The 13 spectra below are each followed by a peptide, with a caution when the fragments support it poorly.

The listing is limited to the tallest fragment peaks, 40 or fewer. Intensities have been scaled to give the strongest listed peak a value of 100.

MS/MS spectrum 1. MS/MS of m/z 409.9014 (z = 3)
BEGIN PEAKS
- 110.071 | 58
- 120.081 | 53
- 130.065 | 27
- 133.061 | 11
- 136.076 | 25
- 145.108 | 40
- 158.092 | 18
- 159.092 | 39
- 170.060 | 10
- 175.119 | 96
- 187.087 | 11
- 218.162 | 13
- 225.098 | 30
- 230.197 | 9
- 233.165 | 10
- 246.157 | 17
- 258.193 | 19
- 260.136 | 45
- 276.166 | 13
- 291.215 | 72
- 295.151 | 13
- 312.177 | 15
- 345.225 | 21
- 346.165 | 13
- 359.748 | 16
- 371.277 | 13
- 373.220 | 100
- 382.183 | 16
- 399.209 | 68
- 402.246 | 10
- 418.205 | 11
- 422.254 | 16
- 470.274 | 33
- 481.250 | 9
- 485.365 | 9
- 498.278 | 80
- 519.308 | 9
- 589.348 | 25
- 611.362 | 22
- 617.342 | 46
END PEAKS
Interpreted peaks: 175.119 = y1+; 312.177 = y2+; 399.209 = y3+; 498.278 = y4+; 611.362 = y5+; 260.136 = b1+; 373.220 = b2+; 470.274 = b3+; 617.342 = b4+; 158.092 = y1-NH3+; 295.151 = y2-NH3+; 382.183 = y3-NH3+; 481.250 = y4-NH3+; 345.225 = a2+; 589.348 = a4+; 225.098 = int(SH); 110.071 = H immonium; 120.081 = F immonium; 145.108 = whole tag
Call: [+144.1021]-DLPFIVSHR
Assignment confidence: near certain
Monoisotopic mass: 1226.6893 Da
Cleavages seen: 8 of 8

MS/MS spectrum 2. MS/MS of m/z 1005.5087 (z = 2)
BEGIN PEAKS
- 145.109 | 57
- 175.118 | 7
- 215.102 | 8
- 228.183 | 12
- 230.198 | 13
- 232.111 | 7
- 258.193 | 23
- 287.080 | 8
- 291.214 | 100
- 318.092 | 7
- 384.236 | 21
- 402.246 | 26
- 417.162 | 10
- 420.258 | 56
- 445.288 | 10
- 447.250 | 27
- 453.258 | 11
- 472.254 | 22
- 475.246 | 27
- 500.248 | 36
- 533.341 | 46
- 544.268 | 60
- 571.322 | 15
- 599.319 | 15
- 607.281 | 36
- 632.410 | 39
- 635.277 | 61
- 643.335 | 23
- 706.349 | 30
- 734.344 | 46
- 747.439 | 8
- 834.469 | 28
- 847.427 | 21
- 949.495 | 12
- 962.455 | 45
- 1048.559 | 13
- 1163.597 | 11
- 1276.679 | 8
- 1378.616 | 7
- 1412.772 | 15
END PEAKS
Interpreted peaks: 291.214 = y1+; 420.258 = y2+; 533.341 = y3+; 632.410 = y4+; 747.439 = y5+; 834.469 = y6+; 949.495 = y7+; 1048.559 = y8+; 1163.597 = y9+; 1276.679 = y10+; 258.193 = b1+; 475.246 = b3+; 635.277 = b4+; 734.344 = b5+; 847.427 = b6+; 962.455 = b7+; 1378.616 = b11+; 402.246 = y2-H2O+; 230.198 = a1+; 447.250 = a3+; 607.281 = a4+; 706.349 = a5+; 215.102 = int(DV); 318.092 = int(DSD); 417.162 = int(DVDS); 145.109 = whole tag
Call: [+144.1021]-LGC[+57.0215]C[+57.0215]VIDVDSDVLEK[+144.1021]
Assignment confidence: near certain
Monoisotopic mass: 2009.0053 Da
Cleavages seen: 13 of 14

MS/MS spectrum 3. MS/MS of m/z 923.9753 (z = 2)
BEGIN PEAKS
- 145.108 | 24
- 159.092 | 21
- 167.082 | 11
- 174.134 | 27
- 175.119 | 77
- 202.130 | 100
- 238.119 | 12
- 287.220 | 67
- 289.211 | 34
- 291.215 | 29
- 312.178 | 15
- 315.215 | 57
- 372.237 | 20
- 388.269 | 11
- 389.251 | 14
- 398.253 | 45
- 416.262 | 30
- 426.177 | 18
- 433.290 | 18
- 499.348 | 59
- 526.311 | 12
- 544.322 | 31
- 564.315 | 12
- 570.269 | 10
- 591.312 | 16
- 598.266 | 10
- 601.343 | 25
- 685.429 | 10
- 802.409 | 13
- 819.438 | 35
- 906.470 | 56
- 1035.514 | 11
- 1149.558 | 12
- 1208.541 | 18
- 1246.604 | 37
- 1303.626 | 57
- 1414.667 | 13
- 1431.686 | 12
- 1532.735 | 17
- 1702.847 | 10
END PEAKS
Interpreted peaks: 175.119 = y1+; 564.315 = y4+; 819.438 = y7+; 906.470 = y8+; 1035.514 = y9+; 1149.558 = y10+; 1246.604 = y11+; 1303.626 = y12+; 1431.686 = y13+; 1532.735 = y14+; 202.130 = b1+; 315.215 = b2+; 416.262 = b3+; 544.322 = b4+; 601.343 = b5+; 802.409 = y7-NH3+; 1414.667 = y13-NH3+; 398.253 = b3-H2O+; 526.311 = b4-H2O+; 174.134 = a1+; 287.220 = a2+; 388.269 = a3+; 145.108 = whole tag
Call: [+144.1021]-GITQGPNESPSAFLER
Assignment confidence: near certain
Monoisotopic mass: 1845.9343 Da
Cleavages seen: 11 of 15

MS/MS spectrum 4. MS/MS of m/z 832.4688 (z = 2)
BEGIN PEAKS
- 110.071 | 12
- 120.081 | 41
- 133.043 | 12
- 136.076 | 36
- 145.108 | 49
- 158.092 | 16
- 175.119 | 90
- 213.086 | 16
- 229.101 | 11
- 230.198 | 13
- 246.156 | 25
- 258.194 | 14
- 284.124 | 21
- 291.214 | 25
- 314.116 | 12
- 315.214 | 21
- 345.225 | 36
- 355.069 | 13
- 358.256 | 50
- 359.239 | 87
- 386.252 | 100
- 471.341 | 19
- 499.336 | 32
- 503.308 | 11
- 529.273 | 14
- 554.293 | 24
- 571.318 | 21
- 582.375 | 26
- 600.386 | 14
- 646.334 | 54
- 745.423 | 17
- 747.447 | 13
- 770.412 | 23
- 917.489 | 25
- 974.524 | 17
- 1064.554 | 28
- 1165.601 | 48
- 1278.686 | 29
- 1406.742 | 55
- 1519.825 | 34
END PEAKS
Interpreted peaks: 175.119 = y1+; 359.239 = y3+; 571.318 = y5+; 770.412 = y7+; 917.489 = y8+; 1064.554 = y9+; 1165.601 = y10+; 1278.686 = y11+; 1406.742 = y13+; 258.194 = b1+; 315.214 = b2+; 386.252 = b3+; 499.336 = b4+; 600.386 = b5+; 747.447 = b6+; 158.092 = y1-NH3+; 554.293 = y5-NH3+; 582.375 = b5-H2O+; 230.198 = a1+; 358.256 = a3+; 471.341 = a4+; 213.086 = int(PD); 284.124 = int(PDA); 120.081 = F immonium; 145.108 = whole tag
Call: [+144.1021]-IGALTFFAQPDALR
Assignment confidence: near certain
Monoisotopic mass: 1662.9215 Da
Cleavages seen: 10 of 13

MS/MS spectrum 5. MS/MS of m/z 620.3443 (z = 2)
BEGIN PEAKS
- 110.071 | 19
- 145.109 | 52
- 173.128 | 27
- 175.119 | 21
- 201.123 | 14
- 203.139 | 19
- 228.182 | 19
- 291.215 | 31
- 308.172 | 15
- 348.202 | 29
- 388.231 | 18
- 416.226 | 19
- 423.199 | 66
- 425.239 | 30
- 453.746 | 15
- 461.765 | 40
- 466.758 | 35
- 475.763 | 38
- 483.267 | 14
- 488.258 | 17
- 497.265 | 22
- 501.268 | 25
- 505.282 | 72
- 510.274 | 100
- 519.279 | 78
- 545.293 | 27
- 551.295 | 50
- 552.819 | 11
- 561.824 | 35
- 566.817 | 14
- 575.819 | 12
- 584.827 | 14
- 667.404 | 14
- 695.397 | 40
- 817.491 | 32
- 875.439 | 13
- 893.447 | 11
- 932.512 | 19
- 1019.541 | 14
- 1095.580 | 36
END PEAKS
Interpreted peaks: 203.139 = y2+; 545.293 = y6+; 817.491 = y7+; 932.512 = y8+; 466.758 = y8++; 308.172 = b1+; 423.199 = b2+; 695.397 = b3+; 425.239 = b5++; 475.763 = b6++; 519.279 = b7++; 575.819 = b8++; 1019.541 = b7-H2O+; 510.274 = b7-H2O++; 566.817 = b8-H2O++; 667.404 = a3+; 173.128 = int(SL-CO); 201.123 = int(SL); 388.231 = int(DK[+144.1021]); 145.109 = whole tag
Call: [+144.1021]-YDK[+144.1021]PGTSLA
Assignment confidence: near certain
Monoisotopic mass: 1238.6750 Da
Cleavages seen: 7 of 8

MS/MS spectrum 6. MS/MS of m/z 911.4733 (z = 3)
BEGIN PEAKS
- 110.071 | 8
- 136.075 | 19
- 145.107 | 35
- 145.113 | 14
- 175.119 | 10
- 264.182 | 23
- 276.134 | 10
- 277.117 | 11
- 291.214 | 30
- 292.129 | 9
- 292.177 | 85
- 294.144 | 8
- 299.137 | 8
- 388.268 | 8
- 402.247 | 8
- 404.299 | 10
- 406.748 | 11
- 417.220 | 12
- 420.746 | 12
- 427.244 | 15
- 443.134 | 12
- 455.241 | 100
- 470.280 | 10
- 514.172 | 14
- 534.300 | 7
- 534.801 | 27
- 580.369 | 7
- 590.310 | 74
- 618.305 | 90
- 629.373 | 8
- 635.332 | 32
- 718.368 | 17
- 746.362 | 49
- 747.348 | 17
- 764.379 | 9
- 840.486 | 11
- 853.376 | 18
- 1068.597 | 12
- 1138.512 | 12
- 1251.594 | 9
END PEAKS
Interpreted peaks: 175.119 = y1+; 417.220 = y3+; 853.376 = y7+; 1138.512 = y10+; 1251.594 = y11+; 580.369 = b2+; 840.486 = b4+; 420.746 = b4++; 470.280 = b5++; 1068.597 = b6+; 534.801 = b6++; 136.075 = Y immonium
Call: [+144.1021]-K[+144.1021]YPYVEVNSILGIDSAYDQNR
Assignment confidence: very likely
Monoisotopic mass: 2731.4061 Da
Cleavages seen: 9 of 20

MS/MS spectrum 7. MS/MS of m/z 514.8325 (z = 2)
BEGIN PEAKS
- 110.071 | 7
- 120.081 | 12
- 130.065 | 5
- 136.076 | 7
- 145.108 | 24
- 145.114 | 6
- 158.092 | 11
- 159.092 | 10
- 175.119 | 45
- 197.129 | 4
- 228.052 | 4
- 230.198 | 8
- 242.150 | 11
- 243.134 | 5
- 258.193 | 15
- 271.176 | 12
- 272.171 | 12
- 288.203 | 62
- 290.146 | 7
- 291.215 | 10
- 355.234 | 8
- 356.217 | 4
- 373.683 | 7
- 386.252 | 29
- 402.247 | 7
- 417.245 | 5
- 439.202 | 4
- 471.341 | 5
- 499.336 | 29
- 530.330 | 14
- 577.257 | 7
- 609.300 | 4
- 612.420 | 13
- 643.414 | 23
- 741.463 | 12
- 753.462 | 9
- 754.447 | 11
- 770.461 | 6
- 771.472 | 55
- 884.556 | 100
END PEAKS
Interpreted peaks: 175.119 = y1+; 288.203 = y2+; 417.245 = y3+; 530.330 = y4+; 643.414 = y5+; 771.472 = y6+; 258.193 = b1+; 386.252 = b2+; 499.336 = b3+; 612.420 = b4+; 741.463 = b5+; 158.092 = y1-NH3+; 271.176 = y2-NH3+; 753.462 = y6-H2O+; 754.447 = y6-NH3+; 230.198 = a1+; 471.341 = a3+; 242.150 = int(QI); 243.134 = int(LE); 355.234 = int(QIL); 356.217 = int(ILE); 145.108 = whole tag
Call: [+144.1021]-LQILELR
Assignment confidence: likely
Other possibilities: [+144.1021]-LQLIELR, long shot; [+144.1021]-LQLLEIR, long shot

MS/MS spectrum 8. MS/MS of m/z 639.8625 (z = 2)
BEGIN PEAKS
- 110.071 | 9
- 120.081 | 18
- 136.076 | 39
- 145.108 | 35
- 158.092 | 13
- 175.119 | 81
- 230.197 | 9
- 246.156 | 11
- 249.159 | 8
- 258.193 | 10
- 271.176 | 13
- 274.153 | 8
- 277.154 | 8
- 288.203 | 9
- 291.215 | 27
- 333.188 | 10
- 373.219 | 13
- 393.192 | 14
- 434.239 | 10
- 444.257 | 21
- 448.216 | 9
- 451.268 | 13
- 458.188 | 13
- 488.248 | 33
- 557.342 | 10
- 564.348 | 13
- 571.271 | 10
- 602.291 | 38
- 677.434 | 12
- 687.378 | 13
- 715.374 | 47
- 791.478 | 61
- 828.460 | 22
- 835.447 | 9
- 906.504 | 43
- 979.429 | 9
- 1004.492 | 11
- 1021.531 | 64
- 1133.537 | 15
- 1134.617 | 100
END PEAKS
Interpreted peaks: 175.119 = y1+; 288.203 = y2+; 451.268 = y3+; 564.348 = y4+; 677.434 = y5+; 791.478 = y6+; 906.504 = y7+; 1021.531 = y8+; 258.193 = b1+; 373.219 = b2+; 488.248 = b3+; 602.291 = b4+; 715.374 = b5+; 828.460 = b6+; 158.092 = y1-NH3+; 271.176 = y2-NH3+; 434.239 = y3-NH3+; 230.197 = a1+; 687.378 = a5+; 249.159 = int(LY-CO); 277.154 = int(LY); 458.188 = int(DDNL); 136.076 = Y immonium; 145.108 = whole tag
Call: [+144.1021]-LDDNLLYLR
Assignment confidence: near certain
Monoisotopic mass: 1277.7101 Da
Cleavages seen: 8 of 8

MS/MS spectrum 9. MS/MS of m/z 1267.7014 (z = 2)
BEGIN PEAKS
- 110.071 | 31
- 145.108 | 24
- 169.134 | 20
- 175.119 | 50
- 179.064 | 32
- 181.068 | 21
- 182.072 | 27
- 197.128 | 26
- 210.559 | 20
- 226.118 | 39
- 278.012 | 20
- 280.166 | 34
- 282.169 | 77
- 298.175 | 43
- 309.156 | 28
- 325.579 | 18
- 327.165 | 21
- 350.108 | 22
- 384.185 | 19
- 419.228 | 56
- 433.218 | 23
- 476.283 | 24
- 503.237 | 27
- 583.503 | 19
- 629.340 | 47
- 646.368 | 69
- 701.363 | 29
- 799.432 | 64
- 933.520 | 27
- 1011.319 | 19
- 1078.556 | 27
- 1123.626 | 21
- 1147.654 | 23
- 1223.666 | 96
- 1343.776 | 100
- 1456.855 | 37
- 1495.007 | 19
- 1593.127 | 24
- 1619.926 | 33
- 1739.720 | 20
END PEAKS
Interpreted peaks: 175.119 = y1+; 646.368 = y5+; 933.520 = y8+; 1147.654 = y10+; 1343.776 = y12+; 1456.855 = y13+; 1619.926 = y14+; 282.169 = b1+; 419.228 = b2+; 701.363 = b5+; 1078.556 = b8+; 433.218 = y3-NH3+; 629.340 = y5-NH3+; 169.134 = int(PV-CO); 197.128 = int(PV); 226.118 = int(PQ); 280.166 = int(PVT-H2O); 298.175 = int(PVT); 309.156 = int(PQT-H2O); 327.165 = int(PQT); 110.071 = H immonium; 145.108 = whole tag
Call: [+144.1021]-HHGPQTLYLPVTLSSIPVFQR
Assignment confidence: near certain
Monoisotopic mass: 2533.3927 Da
Cleavages seen: 10 of 20

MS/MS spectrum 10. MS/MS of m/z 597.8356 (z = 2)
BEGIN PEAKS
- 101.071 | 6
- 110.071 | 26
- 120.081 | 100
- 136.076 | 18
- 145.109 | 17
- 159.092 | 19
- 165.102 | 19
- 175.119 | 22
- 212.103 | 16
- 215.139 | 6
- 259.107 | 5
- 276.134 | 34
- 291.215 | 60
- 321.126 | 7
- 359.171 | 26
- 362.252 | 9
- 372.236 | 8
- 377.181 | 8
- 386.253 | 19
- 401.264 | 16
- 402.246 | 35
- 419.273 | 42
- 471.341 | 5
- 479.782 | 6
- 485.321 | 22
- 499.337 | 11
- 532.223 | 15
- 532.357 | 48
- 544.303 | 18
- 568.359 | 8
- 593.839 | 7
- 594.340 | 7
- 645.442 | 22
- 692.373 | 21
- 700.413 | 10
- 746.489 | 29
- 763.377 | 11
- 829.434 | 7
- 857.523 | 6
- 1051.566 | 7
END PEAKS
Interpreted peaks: 291.215 = y1+; 419.273 = y2+; 532.357 = y3+; 645.442 = y4+; 746.489 = y5+; 321.126 = b2+; 401.264 = y2-H2O+; 402.246 = y2-NH3+; 857.523 = y6-NH3+; 532.223 = b4-H2O+; 215.139 = int(TL); 276.134 = int(FQ); 359.171 = int(FQT-H2O); 377.181 = int(FQT); 101.071 = Q immonium; 120.081 = F immonium; 145.109 = whole tag
Call: [+42.0106]-MFQTLIQK[+144.1021]
Assignment confidence: near certain
Monoisotopic mass: 1193.6600 Da
Cleavages seen: 6 of 7

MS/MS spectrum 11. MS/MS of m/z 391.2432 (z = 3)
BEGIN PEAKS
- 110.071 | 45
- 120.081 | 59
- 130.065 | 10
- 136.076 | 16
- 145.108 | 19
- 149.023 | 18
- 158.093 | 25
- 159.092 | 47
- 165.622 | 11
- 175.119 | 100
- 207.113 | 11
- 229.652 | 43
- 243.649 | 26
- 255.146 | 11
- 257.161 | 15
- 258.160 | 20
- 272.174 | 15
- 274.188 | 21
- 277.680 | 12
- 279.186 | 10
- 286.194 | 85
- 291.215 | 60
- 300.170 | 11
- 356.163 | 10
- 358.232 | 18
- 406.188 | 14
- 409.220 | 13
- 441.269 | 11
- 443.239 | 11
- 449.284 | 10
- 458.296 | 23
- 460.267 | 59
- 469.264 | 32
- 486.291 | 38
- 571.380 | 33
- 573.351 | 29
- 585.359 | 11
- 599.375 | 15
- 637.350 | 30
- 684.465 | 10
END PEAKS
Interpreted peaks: 175.119 = y1+; 274.188 = y2+; 460.267 = y3+; 573.351 = y4+; 358.232 = b2+; 486.291 = b3+; 243.649 = b3++; 599.375 = b4+; 158.093 = y1-NH3+; 257.161 = y2-NH3+; 443.239 = y3-NH3+; 469.264 = b3-NH3+; 458.296 = a3+; 571.380 = a4+; 272.174 = int(LW-CO); 300.170 = int(LW); 159.092 = W immonium; 145.108 = whole tag
Call: [+144.1021]-RGQILWVR
Assignment confidence: near certain
Monoisotopic mass: 1170.7107 Da
Cleavages seen: 6 of 7

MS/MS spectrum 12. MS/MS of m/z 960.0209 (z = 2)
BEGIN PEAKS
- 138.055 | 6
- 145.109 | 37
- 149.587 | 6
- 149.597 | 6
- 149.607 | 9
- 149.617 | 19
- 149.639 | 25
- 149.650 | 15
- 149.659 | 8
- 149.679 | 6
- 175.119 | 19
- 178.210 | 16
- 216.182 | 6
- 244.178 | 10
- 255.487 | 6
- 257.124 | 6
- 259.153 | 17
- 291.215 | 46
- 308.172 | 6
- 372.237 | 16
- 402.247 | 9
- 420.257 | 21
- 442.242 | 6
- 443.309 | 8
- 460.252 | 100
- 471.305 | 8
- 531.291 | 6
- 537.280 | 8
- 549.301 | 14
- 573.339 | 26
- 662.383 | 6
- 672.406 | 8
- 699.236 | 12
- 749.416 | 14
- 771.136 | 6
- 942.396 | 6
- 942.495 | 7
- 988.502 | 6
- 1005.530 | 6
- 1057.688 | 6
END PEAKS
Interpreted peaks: 291.215 = y1+; 420.257 = y2+; 549.301 = y3+; 662.383 = y4+; 749.416 = y5+; 1005.530 = y7+; 244.178 = b1+; 460.252 = b3+; 573.339 = b4+; 672.406 = b5+; 402.247 = y2-H2O+; 531.291 = y3-H2O+; 988.502 = y7-NH3+; 442.242 = b3-H2O+; 216.182 = a1+; 257.124 = int(QQ); 145.109 = whole tag
Call: [+144.1021]-VTDLVNQQQSLEEK[+144.1021]
Assignment confidence: near certain
Monoisotopic mass: 1918.0251 Da
Cleavages seen: 10 of 13

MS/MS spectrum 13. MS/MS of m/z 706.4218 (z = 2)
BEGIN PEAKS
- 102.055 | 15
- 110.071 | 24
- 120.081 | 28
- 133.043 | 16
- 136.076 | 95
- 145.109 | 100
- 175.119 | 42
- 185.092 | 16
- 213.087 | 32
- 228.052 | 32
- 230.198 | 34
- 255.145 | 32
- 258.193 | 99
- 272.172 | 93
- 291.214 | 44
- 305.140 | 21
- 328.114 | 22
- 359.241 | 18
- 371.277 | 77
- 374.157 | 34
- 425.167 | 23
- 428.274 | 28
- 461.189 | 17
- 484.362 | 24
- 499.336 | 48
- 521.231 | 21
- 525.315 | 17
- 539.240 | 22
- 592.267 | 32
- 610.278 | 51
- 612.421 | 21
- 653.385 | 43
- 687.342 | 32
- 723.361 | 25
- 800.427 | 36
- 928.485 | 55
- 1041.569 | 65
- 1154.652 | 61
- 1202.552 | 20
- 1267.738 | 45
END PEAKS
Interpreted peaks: 175.119 = y1+; 272.172 = y2+; 687.342 = y6+; 800.427 = y7+; 928.485 = y8+; 1041.569 = y9+; 1154.652 = y10+; 258.193 = b1+; 371.277 = b2+; 484.362 = b3+; 612.421 = b4+; 255.145 = y2-NH3+; 230.198 = a1+; 102.055 = E immonium; 145.109 = whole tag
Call: [+144.1021]-IIIQLSAQEPR
Assignment confidence: near certain
Monoisotopic mass: 1410.8316 Da
Cleavages seen: 7 of 10

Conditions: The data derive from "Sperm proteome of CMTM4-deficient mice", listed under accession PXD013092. Taxonomy: Mus musculus. Sample details: material: sperm; itraq mix: Cmtm4 knockout and wild type. The digestion used trypsin. Acquired on Q Exactive.